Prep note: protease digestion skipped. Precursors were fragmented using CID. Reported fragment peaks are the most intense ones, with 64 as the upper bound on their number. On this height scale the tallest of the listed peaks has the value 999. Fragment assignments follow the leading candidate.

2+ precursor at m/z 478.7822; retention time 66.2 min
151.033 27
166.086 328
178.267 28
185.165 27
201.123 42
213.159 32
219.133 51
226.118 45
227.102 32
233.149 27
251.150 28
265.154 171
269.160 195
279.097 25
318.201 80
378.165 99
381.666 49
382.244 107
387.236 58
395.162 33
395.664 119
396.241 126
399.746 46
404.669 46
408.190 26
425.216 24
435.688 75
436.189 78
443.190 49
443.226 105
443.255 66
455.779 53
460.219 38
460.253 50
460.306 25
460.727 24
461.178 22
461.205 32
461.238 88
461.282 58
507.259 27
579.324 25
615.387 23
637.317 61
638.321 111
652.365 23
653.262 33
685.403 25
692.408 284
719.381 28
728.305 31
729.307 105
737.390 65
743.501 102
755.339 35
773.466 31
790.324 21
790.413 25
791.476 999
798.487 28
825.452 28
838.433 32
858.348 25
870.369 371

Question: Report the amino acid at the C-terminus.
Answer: It is phenylalanine (F).

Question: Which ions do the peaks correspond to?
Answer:
166.09	y1
265.15	y2
685.40	y6
798.49	y7
399.75	y7++
579.32	b6
692.41	b7
791.48	b8
396.24	b8++
773.47	b8-H2O
387.24	b8-H2O++
185.17	LV-CO internal
201.12	SL internal
213.16	LV internal
251.15	HI internal

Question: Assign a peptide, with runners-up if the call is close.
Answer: ASLGHILVF, probability 0.99

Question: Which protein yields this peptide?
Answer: Phospholemman (FXYD1, O00168), residues 2 to 10.

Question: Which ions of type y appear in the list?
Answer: y1, y2, y6 and y7.

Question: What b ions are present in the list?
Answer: b6, b7 and b8.

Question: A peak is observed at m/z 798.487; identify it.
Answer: The ion y7 accounts for m/z 798.487: the last 7 residues (LGHILVF), charge 1+.